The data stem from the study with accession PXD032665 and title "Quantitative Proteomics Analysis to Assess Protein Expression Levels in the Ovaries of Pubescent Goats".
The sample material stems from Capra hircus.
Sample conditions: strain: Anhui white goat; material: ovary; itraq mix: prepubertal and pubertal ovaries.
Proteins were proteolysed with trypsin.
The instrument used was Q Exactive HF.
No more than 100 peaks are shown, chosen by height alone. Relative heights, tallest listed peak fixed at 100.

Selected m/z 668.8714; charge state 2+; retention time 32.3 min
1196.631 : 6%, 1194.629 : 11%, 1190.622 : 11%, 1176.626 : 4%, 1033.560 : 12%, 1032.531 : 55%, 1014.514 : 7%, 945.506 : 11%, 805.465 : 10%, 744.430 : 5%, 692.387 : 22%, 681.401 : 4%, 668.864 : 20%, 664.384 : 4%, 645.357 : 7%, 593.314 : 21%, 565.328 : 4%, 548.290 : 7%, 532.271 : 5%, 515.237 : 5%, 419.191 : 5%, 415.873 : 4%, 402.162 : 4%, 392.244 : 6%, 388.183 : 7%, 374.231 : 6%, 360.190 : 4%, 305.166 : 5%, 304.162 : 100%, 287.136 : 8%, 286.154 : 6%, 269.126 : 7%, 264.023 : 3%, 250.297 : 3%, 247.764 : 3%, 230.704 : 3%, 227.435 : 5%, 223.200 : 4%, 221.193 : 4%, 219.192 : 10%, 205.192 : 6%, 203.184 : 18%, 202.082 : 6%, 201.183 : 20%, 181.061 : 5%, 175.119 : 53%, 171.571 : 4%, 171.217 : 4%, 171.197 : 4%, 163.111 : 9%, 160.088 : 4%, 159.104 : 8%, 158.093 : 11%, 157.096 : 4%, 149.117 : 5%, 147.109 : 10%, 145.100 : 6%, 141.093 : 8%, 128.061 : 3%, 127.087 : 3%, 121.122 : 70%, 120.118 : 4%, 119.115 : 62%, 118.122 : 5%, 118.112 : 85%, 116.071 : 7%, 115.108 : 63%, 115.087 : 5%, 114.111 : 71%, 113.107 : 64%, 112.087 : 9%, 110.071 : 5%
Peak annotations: y1 175.119, y2 304.162, y3 419.191, y4 532.271, y5 645.357, y6 744.430, y8 945.506, b1 392.244, b3 593.314, b4 692.387, b5 805.465, y1-NH3 158.093, y2-H2O 286.154, y2-NH3 287.136, y3-NH3 402.162, y4-NH3 515.237, a3 565.328, SN internal 202.082, R-NH3 immonium 112.087, tag reporter 113.107, tag reporter 114.111, tag reporter 115.108, tag reporter 118.112, tag reporter 118.122, tag reporter 119.115, tag reporter 120.118, tag reporter 121.122, y2 M+1 305.166
Suggested sequence: (itraq8)-SSNVLLDER
Probability correct: 0.99
Modified residues: an iTRAQ 8-plex tag on the N-terminus | Calculated monoisotopic mass: 1335.7301 Da | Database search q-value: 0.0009 | Protein match: Interleukin-1 receptor-associated kinase 1 (IRAK1, A0A452EB26) | Residues: 343-351 | Neutral mass: 1335.728 Da | Residues the ladder does not order: S2-N3